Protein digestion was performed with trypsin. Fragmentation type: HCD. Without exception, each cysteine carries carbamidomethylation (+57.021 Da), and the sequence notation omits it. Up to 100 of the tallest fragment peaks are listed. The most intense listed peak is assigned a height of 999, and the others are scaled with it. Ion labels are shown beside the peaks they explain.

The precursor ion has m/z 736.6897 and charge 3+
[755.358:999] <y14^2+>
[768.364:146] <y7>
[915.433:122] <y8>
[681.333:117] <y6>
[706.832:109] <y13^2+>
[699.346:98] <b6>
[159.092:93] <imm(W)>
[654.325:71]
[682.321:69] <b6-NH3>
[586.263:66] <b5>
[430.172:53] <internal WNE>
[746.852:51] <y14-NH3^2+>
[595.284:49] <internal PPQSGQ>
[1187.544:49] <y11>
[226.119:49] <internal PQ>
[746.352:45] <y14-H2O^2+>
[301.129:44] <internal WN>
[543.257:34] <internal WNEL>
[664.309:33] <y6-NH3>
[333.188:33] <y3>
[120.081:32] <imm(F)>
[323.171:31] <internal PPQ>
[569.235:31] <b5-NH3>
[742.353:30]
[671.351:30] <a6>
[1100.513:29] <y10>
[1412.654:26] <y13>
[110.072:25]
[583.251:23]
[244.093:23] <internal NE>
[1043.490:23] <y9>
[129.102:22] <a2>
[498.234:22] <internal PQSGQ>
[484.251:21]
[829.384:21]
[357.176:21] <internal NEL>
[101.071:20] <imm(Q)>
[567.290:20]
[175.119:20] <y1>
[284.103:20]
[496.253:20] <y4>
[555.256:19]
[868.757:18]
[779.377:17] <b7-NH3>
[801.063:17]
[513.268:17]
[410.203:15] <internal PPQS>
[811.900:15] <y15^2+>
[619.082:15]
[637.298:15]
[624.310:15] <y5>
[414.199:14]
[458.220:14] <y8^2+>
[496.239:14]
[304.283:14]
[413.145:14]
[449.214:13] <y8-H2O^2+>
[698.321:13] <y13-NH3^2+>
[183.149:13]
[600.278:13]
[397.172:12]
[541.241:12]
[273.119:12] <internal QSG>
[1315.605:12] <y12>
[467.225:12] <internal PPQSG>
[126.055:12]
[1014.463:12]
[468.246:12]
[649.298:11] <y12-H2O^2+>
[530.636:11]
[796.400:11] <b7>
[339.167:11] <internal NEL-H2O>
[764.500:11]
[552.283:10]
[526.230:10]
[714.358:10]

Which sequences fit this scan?
1. GVWNELPPQSGQFSGQYGTR (confidence 99%)

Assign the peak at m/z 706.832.
That's y13^2+ at m/z 706.832, in other words the last 13 residues (PQSGQFSGQYGTR), charge 2+.

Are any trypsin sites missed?
None present.